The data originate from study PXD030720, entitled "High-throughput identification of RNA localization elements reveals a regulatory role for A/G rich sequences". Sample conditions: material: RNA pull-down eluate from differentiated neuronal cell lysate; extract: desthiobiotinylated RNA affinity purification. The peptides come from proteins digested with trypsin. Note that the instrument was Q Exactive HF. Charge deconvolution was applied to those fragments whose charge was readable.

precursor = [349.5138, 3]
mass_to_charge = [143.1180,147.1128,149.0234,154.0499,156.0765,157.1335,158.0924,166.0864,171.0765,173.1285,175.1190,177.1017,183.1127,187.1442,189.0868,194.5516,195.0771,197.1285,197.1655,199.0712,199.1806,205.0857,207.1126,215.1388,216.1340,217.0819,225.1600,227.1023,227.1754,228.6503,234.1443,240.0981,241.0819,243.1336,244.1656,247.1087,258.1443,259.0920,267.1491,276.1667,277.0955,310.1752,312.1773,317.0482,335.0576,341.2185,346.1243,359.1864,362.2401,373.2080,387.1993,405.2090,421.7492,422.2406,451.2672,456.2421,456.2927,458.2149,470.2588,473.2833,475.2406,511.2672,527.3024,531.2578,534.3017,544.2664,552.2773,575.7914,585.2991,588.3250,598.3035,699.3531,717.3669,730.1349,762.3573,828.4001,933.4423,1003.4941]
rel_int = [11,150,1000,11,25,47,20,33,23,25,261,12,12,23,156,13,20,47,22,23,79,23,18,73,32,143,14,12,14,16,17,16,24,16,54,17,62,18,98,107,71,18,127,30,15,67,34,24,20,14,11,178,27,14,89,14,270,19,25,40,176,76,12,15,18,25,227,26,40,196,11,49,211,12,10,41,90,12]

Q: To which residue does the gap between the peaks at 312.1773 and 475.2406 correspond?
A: Observed difference: 163.0633. Matching residue: tyrosine (Y). Residue mass: 163.0633.

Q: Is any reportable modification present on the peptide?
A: No modification to report.

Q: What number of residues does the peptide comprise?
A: 8 amino acid residues.

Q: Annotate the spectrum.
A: y1 +R at 175.12; y2 +H at 312.18; y3 +Y at 475.24; y4 +L at 588.33; y5 +E at 717.37; y5^2 at 359.19; y7 +SE at 933.44; y1-17 at 158.09; y3-17 at 458.21; y5-18 at 699.35; y6-18 at 828.40; b2-18 at 183.11; a2 at 173.13; int. SEE at 346.12

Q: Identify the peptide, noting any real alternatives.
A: LSEELYHR
Est. probability: 0.99

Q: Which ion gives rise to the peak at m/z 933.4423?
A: m/z 933.4423: y7, the last 7 residues (SEELYHR), charge 1+.

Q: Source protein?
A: Hexosyltransferase (mKIAA1402, Q80TE1), residues 748 to 755 (not unique: other genes encoding it, 1).

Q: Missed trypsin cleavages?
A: No missed cleavages.

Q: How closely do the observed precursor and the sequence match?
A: The theoretical value, m/z 349.5137, yields a relative error of +0.3 ppm.